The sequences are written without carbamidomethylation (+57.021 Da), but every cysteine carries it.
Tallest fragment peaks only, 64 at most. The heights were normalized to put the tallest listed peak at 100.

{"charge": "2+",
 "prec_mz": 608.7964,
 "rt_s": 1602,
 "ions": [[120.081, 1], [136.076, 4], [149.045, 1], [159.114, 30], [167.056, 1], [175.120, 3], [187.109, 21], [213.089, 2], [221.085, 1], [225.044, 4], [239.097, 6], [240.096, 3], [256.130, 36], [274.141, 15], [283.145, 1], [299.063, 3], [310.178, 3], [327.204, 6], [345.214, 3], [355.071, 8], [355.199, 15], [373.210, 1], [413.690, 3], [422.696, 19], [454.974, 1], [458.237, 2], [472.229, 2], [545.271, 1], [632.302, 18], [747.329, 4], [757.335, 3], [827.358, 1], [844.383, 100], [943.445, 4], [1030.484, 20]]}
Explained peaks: y1+ +R at 175.120; y4+ +GPE at 458.237; y5+ +S at 545.271; y6+ +S at 632.302; y7+ +D at 747.329; y8+ +P at 844.383; y8++ at 422.696; y9+ +V at 943.445; y9++ at 472.229; y10+ +S at 1030.484; b2+ +SV at 187.109; b3+ +S at 274.141; b4+ +V at 373.210; y8-NH3+ at 827.358; y8-H2O++ at 413.690; b3-H2O+ at 256.130; b4-H2O+ at 355.199; a2+ at 159.114; a4+ at 345.214; PD internal at 213.089
Putative peptide: SVSVPDSSGPER (0.99)
Elemental formula: C49H81N15O21
Monoisotopic mass: 1215.5731 Da
Explained intensity: 87%
Protein: Heterogeneous nuclear ribonucleoprotein K (HNRNPK, P61978)
Species: Homo sapiens
Stretches of unproven order: S1-V2, G9-E11

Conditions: The origin of the sample is Homo sapiens. Peptides were fragmented with HCD.